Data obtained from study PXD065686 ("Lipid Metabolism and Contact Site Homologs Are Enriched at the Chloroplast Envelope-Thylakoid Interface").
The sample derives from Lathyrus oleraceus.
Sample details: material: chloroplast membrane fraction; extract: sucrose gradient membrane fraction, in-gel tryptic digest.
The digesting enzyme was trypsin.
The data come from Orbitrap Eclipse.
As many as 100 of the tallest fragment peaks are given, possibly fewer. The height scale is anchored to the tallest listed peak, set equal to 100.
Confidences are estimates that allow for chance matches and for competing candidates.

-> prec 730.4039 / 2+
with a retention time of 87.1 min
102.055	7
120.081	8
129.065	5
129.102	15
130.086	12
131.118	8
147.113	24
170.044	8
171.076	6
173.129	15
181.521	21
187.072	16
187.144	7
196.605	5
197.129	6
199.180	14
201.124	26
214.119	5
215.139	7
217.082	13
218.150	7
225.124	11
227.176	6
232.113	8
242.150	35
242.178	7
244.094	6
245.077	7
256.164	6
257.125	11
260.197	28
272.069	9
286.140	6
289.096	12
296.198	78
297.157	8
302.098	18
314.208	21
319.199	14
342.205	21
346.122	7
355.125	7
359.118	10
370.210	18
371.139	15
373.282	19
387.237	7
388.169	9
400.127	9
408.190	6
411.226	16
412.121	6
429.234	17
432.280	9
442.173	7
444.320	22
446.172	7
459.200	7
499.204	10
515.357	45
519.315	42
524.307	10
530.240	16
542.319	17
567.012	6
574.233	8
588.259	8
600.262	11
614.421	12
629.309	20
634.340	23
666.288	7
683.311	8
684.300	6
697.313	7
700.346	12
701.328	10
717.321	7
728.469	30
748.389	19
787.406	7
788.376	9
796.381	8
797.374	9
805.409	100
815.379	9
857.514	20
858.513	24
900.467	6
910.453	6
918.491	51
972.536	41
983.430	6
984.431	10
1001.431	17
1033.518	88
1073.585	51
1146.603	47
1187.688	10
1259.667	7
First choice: LSLLDIGNN(+0.98)SLTAK (confident)
Formula: C63H110N16O23
Mass error: +0.2 ppm
Explained intensity: 42%
Measured neutral mass: 1458.793 Da
Order taken from the database: L1-S2
Fragment ions: 147.113: y1 | 218.150: y2 | 319.199: y3 | 432.280: y4 | 519.315: y5 | 634.340: y6 | 748.389: y7 | 805.409: y8 | 918.491: y9 | 1033.518: y10 | 1146.603: y11 | 201.124: b2 | 314.208: b3 | 542.319: b5 | 129.102: y1-H2O | 130.086: y1-NH3 | 788.376: y8-NH3 | 296.198: b3-H2O | 524.307: b5-H2O | 173.129: a2 | 286.140: int DIG | 342.205: int LLD | 429.234: int SLLD